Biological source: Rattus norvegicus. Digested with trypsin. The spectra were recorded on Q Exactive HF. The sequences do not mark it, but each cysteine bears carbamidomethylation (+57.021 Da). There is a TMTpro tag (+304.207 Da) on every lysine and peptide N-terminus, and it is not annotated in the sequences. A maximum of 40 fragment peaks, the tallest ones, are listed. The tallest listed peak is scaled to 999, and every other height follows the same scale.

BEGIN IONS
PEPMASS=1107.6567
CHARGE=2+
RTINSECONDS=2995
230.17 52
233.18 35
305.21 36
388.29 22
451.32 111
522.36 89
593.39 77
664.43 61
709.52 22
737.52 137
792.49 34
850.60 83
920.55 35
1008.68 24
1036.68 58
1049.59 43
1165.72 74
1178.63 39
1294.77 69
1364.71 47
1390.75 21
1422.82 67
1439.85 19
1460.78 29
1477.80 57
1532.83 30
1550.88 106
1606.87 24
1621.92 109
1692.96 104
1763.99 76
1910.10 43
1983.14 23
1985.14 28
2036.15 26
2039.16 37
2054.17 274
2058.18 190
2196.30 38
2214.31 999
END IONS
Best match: KLWEEQQAAAK (confidence 99%)
PTMs: only the fixed ones | Formula: C82[13C]21H167N19[15N]6O27 | Theoretical neutral mass: 2213.2990 Da | Error: -0.1 ppm | Matched intensity: 75% | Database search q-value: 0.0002 | Protein match: Glucosidase 2 subunit beta (Prkcsh, F7EM53) | Residues: 195-205
Fragment assignments: 305.21 is tag ion, 451.32 is y1, 522.36 is y2, 593.39 is y3, 664.43 is y4, 709.52 is a1, 737.52 is b1, 792.49 is y5, 850.60 is b2, 920.55 is y6, 1008.68 is a3, 1036.68 is b3, 1049.59 is y7, 1165.72 is b4, 1178.63 is y8, 1294.77 is b5, 1364.71 is y9, 1422.82 is b6, 1460.78 is y10-NH3, 1477.80 is y10, 1550.88 is b7, 1621.92 is b8, 1692.96 is b9, 1763.99 is b10, 2214.31 is precursor